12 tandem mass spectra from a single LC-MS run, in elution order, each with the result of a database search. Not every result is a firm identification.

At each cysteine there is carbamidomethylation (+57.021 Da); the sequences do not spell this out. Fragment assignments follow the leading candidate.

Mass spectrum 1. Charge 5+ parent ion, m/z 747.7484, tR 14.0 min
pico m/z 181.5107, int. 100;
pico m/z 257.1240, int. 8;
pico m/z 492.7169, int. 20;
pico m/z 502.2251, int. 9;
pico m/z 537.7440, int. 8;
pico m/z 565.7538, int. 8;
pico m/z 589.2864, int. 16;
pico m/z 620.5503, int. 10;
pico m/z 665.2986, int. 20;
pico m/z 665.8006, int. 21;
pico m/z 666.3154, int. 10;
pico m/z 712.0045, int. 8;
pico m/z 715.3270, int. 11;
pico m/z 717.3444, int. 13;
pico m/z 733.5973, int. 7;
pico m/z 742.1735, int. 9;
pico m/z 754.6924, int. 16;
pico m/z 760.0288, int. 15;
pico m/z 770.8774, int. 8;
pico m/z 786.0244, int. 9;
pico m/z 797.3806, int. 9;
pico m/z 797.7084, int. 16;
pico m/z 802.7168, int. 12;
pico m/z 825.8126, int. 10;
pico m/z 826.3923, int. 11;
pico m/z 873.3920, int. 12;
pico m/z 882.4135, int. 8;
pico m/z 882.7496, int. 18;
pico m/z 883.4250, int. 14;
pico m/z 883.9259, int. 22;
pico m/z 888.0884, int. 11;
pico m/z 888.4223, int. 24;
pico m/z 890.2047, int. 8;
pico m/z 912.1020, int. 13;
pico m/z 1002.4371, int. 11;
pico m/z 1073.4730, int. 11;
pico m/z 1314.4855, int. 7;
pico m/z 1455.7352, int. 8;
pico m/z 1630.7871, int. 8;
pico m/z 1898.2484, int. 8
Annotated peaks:
* 888.4223 = y23^3 13C
* 883.9259 = y15^2 13C
* 665.8006 = b14^2 13C
* 492.7169 = b10-H2O^2
* 665.2986 = b14^2
* 589.2864 = y15^3
* 760.0288 = y19^3
* 883.4250 = y15^2
* 717.3444 = y18^3
* 802.7168 = y20^3
* 873.3920 = b9
* 715.3270 = b7
* 888.0884 = y23^3
* 826.3923 = y21^3
* 1002.4371 = b10
* 1073.4730 = b11
* 565.7538 = b12^2
* 257.1240 = int(AGQ)
Assignment: KGAEEEAASEAGQAQQQQQPEPHMEKGEQEVEVK
Chance of being right: 90%

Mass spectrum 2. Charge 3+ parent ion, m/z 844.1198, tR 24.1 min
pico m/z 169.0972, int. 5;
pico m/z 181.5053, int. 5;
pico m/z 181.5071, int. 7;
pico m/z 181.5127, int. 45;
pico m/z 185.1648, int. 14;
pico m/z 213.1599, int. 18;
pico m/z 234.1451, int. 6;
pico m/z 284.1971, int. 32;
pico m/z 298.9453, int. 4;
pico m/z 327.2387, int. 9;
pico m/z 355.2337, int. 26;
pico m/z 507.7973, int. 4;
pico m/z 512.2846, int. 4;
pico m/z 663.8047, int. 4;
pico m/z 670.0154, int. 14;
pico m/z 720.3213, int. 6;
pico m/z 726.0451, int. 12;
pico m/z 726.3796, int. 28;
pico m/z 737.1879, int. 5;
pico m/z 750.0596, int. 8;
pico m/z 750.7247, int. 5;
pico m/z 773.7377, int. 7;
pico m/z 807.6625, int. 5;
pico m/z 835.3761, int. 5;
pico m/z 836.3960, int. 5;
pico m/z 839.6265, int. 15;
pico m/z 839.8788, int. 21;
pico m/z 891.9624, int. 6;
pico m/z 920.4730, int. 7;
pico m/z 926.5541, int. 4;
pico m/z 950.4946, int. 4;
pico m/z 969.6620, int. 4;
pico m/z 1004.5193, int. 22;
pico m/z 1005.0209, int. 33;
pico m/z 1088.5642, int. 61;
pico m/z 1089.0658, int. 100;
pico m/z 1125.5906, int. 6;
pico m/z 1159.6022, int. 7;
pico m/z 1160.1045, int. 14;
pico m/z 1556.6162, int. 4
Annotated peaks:
* 1089.0658 = y22^2 13C
* 1088.5642 = y22^2
* 1005.0209 = y20^2 13C
* 284.1971 = b3
* 355.2337 = b4
* 1004.5193 = y20^2
* 213.1599 = b2
* 1160.1045 = y24^2 13C
* 185.1648 = a2
* 327.2387 = a4
* 1159.6022 = y24^2
* 920.4730 = y18^2
* 891.9624 = y17^2
* 720.3213 = y6
Assignment: LVAAPAPAGPGGVGPRPVVFPETDMK
Chance of being right: 90%

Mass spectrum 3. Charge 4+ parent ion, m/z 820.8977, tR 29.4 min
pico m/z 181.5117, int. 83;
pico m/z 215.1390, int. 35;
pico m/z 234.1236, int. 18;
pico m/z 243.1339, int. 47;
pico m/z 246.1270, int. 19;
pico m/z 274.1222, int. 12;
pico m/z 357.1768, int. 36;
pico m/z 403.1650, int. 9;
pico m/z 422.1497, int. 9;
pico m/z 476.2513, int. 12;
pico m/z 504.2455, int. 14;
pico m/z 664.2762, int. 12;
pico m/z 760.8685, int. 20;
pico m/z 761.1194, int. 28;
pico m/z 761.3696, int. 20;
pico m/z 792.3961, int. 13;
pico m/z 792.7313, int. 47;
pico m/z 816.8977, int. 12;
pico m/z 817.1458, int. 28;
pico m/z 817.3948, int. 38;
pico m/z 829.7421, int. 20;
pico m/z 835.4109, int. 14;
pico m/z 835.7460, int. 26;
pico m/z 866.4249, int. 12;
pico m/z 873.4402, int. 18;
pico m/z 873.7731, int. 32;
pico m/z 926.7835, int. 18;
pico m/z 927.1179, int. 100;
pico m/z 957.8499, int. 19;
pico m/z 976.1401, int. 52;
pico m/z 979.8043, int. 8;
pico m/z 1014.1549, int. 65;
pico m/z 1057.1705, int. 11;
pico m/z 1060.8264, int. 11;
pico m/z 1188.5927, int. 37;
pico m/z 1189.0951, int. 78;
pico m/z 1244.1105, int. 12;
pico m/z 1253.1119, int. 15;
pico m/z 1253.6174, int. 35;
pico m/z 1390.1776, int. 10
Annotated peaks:
* 243.1339 = b2
* 357.1768 = b3
* 215.1390 = a2
* 835.7460 = y22^3 13C
* 835.4109 = y22^3
* 504.2455 = b4
* 792.3961 = y21^3
* 1244.1105 = y22-NH3^2
* 476.2513 = a4
* 866.4249 = y8
* 664.2762 = b5
Assignment: LENFCIEPTSFTVKEESQFKGGETEFVK
Chance of being right: 90%

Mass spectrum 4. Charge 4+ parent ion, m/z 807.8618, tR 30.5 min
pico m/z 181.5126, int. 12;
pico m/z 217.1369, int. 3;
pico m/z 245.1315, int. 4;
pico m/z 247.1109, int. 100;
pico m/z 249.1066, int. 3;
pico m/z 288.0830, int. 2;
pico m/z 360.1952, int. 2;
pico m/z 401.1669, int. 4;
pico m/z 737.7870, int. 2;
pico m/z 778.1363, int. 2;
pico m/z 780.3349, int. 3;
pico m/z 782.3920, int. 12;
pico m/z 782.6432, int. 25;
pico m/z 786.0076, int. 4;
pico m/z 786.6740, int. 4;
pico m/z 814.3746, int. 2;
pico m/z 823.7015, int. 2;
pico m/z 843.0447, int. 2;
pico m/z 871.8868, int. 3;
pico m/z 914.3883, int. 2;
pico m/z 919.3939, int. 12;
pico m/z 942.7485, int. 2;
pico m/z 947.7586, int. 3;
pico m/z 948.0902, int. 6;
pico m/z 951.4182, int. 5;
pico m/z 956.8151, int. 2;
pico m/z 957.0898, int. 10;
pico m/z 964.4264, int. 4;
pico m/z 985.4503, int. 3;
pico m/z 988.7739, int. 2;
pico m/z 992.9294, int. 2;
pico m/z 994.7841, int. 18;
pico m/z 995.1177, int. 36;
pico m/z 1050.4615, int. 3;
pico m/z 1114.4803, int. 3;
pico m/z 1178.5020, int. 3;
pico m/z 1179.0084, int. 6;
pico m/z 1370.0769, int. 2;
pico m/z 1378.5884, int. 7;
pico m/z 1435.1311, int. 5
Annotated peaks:
* 247.1109 = y2
* 995.1177 = b28^3 13C
* 994.7841 = b28^3
* 919.3939 = b26^3
* 957.0898 = b27^3
* 1378.5884 = b26^2
* 1179.0084 = b22^2 13C
* 1435.1311 = b27^2
* 245.1315 = b2
* 401.1669 = int(LGDD)
* 964.4264 = b18^2
* 786.0076 = b22^3
* 217.1369 = a2
* 1114.4803 = b21^2
* 1178.5020 = b22^2
* 288.0830 = int(GDD)
* 823.7015 = b23^3
* 1370.0769 = b26-NH3^2
* 360.1952 = y3
* 992.9294 = b19^2
Assignment: MLVKEHMGGGGGKDNDDWGNEQLGDDLLPM
Chance of being right: 90%

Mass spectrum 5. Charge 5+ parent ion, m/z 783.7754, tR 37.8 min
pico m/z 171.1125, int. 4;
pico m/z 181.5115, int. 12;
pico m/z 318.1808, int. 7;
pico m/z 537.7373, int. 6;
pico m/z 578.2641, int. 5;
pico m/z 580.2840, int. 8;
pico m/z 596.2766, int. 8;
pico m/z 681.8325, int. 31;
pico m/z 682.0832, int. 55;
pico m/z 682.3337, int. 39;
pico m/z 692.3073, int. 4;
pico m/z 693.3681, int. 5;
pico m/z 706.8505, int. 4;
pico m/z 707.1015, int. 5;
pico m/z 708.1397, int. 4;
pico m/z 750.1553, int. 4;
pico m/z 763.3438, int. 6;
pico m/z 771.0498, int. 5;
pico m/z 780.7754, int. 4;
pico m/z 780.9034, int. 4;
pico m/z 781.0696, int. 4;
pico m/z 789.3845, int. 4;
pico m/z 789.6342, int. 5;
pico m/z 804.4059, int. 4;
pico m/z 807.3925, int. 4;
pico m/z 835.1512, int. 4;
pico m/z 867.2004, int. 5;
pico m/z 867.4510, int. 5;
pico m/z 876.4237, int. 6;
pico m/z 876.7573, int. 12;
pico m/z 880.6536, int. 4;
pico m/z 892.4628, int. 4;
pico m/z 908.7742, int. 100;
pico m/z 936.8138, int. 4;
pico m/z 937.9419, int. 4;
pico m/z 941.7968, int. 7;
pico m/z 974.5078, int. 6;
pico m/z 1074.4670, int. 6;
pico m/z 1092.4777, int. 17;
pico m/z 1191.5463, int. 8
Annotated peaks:
* 908.7742 = y25^3
* 1092.4777 = b11
* 876.7573 = y24^3 13C
* 580.2840 = y6
* 1191.5463 = b12
* 941.7968 = y26^3
* 318.1808 = b3
* 1074.4670 = b11-H2O
* 763.3438 = b7
* 876.4237 = y24^3
* 693.3681 = y7
* 771.0498 = y21^3
* 578.2641 = b5
* 692.3073 = b6
* 171.1125 = b2
* 804.4059 = y8-NH3
* 892.4628 = y9
Assignment: VAFMENAGGSQVPGCVVEAVREHLTSHCAQLGAGYGR
Chance of being right: 90%

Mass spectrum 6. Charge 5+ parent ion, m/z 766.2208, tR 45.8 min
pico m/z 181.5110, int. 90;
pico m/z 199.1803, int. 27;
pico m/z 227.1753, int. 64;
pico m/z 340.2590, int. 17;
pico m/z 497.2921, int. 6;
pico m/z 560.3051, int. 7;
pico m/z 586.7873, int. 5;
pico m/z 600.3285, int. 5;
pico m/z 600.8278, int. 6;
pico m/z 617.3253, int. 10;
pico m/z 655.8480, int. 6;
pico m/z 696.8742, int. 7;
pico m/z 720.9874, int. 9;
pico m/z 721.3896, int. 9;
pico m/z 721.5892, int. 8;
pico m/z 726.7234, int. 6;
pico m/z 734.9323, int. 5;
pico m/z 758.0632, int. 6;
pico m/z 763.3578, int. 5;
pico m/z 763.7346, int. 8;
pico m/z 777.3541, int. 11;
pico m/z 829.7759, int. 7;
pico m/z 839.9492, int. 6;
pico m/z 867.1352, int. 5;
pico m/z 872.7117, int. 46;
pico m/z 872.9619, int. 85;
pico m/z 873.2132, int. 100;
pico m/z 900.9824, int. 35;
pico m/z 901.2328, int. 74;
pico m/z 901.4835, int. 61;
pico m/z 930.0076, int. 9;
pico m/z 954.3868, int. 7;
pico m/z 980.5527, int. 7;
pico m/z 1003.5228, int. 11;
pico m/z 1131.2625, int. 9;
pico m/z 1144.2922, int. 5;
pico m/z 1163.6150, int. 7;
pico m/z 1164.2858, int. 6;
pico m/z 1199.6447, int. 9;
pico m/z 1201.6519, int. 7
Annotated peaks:
* 227.1753 = b2
* 199.1803 = a2
* 340.2590 = b3
* 1003.5228 = y10
* 777.3541 = y8
* 617.3253 = y7
* 720.9874 = y33^5
* 1199.6447 = y12
* 560.3051 = y6
* 655.8480 = y13-NH3^2
* 600.8278 = y12^2 13C
* 600.3285 = y12^2
Assignment: IIIPSIDTVRYTYLLDKGITHSQPVLICGPTGTGK
Chance of being right: 60%

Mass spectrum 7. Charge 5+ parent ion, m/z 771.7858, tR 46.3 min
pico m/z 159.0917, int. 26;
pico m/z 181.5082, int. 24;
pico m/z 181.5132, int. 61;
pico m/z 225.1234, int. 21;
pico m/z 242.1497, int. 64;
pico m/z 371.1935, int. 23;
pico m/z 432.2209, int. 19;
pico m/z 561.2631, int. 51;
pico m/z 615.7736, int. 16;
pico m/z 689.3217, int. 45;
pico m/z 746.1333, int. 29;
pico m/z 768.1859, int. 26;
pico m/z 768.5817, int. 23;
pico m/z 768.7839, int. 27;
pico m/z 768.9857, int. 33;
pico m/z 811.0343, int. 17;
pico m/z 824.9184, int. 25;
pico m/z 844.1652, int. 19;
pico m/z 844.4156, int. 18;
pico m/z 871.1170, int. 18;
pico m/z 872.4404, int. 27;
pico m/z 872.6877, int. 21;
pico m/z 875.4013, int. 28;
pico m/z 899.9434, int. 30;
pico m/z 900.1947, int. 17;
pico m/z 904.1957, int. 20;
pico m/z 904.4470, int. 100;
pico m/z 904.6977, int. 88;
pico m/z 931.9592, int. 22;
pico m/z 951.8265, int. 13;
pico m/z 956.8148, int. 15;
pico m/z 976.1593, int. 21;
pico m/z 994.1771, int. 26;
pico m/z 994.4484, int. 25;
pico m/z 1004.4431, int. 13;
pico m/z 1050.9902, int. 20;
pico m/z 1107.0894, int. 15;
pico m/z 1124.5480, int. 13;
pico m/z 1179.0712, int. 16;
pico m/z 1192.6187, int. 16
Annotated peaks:
* 242.1497 = b2
* 561.2631 = y4
* 689.3217 = y5
* 875.4013 = y6
* 994.1771 = b26^3
* 768.1859 = prec-H2O^5
* 159.0917 = immonium W
* 994.4484 = y15^2
* 371.1935 = b3
* 225.1234 = b2-NH3
* 1050.9902 = y16^2
* 432.2209 = y3
* 615.7736 = y9^2
* 1004.4431 = y7
* 1124.5480 = y28^3
Assignment: IQELDGM(ox)LNDKLIAALISHRETFPEEWQEQER
Chance of being right: 90%

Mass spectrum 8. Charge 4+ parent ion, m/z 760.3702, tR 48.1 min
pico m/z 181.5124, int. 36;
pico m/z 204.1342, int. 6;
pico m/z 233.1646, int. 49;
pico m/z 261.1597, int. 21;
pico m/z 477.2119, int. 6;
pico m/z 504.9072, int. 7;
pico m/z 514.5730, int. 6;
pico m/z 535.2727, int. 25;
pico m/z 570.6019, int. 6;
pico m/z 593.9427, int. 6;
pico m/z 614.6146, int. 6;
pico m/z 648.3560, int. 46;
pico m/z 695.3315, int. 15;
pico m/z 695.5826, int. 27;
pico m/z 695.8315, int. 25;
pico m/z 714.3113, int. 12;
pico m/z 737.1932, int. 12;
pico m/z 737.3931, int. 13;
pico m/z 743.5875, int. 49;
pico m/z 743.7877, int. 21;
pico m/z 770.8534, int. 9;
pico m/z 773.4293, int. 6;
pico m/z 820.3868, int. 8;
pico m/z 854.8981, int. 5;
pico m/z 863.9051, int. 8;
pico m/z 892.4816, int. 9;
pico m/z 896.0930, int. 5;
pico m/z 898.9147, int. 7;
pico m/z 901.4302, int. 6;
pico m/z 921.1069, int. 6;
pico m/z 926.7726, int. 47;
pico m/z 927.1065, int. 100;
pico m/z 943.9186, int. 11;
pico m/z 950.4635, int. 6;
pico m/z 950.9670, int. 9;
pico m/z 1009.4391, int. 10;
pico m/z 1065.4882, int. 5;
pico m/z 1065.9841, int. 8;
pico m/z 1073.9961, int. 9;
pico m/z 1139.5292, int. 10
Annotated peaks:
* 927.1065 = y24^3 13C
* 233.1646 = a2
* 926.7726 = y24^3
* 648.3560 = y6
* 695.5826 = y24^4 13C
* 535.2727 = y5
* 695.8315 = y24^4 13C2
* 261.1597 = b2
* 695.3315 = y24^4
* 892.4816 = y8
* 950.9670 = b16^2 13C
* 1073.9961 = b18^2
* 1065.9841 = b18-NH3^2 13C
* 950.4635 = b16^2
* 204.1342 = y2
* 1065.4882 = b18-NH3^2
Assignment: IFPPFRGPDFCHTDIVSCMIITETGK
Chance of being right: 60%

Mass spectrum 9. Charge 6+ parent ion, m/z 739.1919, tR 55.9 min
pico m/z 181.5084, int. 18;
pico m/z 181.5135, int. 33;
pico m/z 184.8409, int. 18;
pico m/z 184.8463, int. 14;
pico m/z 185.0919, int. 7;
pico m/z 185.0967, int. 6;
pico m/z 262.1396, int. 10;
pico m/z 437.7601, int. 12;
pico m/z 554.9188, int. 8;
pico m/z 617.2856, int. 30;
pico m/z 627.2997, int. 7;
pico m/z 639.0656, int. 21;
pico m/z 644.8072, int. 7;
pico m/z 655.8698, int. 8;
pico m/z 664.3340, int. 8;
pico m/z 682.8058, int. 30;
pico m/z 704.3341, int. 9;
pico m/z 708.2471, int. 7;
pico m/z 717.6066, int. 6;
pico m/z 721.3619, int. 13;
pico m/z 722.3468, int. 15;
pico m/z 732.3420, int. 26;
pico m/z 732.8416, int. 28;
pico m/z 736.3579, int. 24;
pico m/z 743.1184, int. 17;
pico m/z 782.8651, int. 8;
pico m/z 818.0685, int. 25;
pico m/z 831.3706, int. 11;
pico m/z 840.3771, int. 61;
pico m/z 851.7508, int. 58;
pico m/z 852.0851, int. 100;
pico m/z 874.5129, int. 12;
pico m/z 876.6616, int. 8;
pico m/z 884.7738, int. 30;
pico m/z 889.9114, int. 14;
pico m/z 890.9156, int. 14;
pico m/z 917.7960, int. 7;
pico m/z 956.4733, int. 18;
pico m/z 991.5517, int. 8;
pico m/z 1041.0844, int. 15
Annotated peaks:
* 852.0851 = y22^3 13C
* 840.3771 = b15^2
* 851.7508 = y22^3
* 617.2856 = b11^2
* 884.7738 = y23^3
* 682.8058 = b12^2
* 732.8416 = b13^2 13C
* 732.3420 = b13^2
* 818.0685 = y21^3
* 736.3579 = prec-NH3^6
* 889.9114 = b16^2
* 831.3706 = b15-H2O^2
* 262.1396 = y2
* 782.8651 = b14^2
* 917.7960 = y24^3
Assignment: ASGHVDRFTDFMVTDVVTGECFRADHLLEGHLEALLEDK
Chance of being right: 90%

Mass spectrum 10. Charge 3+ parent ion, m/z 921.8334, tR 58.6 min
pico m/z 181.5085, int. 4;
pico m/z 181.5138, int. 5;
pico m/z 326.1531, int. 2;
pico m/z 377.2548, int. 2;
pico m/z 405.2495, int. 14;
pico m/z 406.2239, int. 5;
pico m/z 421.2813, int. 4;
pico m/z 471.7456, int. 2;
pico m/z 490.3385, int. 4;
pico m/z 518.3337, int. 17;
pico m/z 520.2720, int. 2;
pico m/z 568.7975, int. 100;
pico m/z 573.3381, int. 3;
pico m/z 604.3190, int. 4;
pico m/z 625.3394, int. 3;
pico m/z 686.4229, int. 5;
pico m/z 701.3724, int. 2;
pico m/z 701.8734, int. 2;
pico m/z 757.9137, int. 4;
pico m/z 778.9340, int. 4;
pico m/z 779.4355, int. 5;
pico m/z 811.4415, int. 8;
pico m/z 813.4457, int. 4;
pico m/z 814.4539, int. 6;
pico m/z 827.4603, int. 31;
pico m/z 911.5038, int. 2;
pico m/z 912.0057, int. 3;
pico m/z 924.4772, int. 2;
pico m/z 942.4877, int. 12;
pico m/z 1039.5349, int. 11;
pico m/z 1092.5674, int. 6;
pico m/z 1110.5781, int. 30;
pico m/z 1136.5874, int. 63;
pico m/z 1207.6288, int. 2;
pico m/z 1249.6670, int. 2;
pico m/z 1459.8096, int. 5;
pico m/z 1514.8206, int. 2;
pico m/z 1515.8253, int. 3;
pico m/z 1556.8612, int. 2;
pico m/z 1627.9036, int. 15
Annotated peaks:
* 568.7975 = y12^2
* 1136.5874 = y12
* 827.4603 = y17^2
* 1110.5781 = b12
* 518.3337 = int(PPPLL)
* 1627.9036 = b17
* 405.2495 = int(PPPL)
* 942.4877 = b10
* 1039.5349 = b11
* 811.4415 = y9
* 1092.5674 = b12-H2O
* 779.4355 = y16^2 13C
* 1459.8096 = y15
* 406.2239 = y9^2
* 778.9340 = y16^2
* 421.2813 = int(PPLL)
* 813.4457 = b9
* 912.0057 = y19^2 13C
* 1515.8253 = b16 13C
* 625.3394 = y13^2
* 573.3381 = int(PAPPPL)
* 1514.8206 = b16
* 1207.6288 = b13
* 520.2720 = y11^2
* 326.1531 = int(PPM)
* 911.5038 = y19^2
* 1556.8612 = y16
* 924.4772 = b10-H2O
* 1249.6670 = y13
* 471.7456 = y10^2
Assignment: QLGSGGSLLEPAPPPLLPPMPGSGAGPLR
Chance of being right: 90%

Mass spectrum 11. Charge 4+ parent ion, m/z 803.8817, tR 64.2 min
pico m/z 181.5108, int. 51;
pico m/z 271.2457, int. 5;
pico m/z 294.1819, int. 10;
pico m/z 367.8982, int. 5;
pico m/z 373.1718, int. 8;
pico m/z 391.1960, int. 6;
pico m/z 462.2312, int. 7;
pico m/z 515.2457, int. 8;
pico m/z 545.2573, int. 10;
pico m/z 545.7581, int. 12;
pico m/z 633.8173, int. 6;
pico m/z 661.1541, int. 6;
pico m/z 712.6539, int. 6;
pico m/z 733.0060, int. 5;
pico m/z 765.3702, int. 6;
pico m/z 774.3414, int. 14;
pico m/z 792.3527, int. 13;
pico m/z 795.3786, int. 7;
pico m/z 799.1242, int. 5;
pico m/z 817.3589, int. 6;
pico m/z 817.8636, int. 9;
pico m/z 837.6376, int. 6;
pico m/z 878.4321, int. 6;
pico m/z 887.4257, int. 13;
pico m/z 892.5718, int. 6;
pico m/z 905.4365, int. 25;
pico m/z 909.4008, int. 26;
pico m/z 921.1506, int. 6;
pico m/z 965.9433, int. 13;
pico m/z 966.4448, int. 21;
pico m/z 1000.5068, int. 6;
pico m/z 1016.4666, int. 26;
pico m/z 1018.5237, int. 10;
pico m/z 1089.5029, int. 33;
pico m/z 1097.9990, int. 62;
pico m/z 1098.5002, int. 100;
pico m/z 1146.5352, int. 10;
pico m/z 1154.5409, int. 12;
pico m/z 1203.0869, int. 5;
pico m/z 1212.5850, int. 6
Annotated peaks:
* 1098.5002 = y17^2 13C
* 1097.9990 = y17^2
* 1089.5029 = y8
* 1016.4666 = y16^2
* 909.4008 = y14^2
* 905.4365 = b9
* 966.4448 = y15^2 13C
* 774.3414 = b8-H2O
* 792.3527 = b8
* 965.9433 = y15^2
* 887.4257 = b9-H2O
* 545.7581 = y8^2 13C
* 1154.5409 = y18^2
* 545.2573 = y8^2
* 294.1819 = y2
* 1018.5237 = b10
* 515.2457 = b6
* 373.1718 = b4
* 462.2312 = int(AYNL)
* 1000.5068 = b10-H2O
* 391.1960 = int(YNL)
Assignment: AATEAAYNLIYTLGQHQYDPDCYLFFK
Chance of being right: 90%

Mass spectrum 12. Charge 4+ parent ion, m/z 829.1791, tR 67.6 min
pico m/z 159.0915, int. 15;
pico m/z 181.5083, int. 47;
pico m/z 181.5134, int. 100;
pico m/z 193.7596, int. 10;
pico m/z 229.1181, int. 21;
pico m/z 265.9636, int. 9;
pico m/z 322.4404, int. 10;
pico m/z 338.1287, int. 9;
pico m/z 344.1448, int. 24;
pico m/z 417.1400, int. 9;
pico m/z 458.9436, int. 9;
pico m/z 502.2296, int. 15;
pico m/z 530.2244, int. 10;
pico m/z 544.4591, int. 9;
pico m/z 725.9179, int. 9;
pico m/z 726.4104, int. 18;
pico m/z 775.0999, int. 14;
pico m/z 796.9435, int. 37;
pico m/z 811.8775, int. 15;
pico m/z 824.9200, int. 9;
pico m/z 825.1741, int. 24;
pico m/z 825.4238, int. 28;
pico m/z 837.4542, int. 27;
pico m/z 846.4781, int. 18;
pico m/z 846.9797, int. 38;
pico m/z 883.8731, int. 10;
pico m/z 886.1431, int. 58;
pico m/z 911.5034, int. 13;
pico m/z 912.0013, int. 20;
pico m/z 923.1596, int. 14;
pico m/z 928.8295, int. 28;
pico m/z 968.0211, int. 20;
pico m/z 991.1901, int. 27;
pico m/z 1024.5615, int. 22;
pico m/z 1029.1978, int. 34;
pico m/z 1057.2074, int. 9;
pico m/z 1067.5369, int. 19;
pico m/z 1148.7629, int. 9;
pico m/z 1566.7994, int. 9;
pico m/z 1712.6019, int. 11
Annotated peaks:
* 886.1431 = y24^3
* 796.9435 = y15^2
* 1029.1978 = y27^3
* 928.8295 = y25^3
* 825.4238 = prec-NH3^4 13C2
* 825.1741 = prec-NH3^4 13C
* 344.1448 = b3
* 1024.5615 = y19^2
* 229.1181 = b2
* 968.0211 = y18^2
* 1067.5369 = y28^3
* 846.4781 = y16^2
* 502.2296 = a4
* 159.0915 = immonium W
* 811.8775 = b13^2
* 775.0999 = y21^3
* 530.2244 = b4
* 824.9200 = prec-NH3^4
* 417.1400 = int(DDW)
Assignment: IDDWQFDAFKLNEVSGGRPLSLLSYALMK
Chance of being right: 90%

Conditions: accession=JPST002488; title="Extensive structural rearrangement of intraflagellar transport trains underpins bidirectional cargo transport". Source species: Chlamydomonas reinhardtii. Sample details: strain: CC-4422 (dhc1b-3, mt+); genotype: dhc1b-3 temperature-sensitive dynein-2 heavy chain mutant; material: cilia; treatment: 34 °C for 10 hours, in situ DSSO cross-linking; medium: Tris-acetate-phosphate (TAP); extract: DSSO cross-linked peptides, size exclusion chromatography fraction; fraction: SEC A4. Cleavage enzyme: trypsin. Acquisition instrument: Orbitrap Eclipse.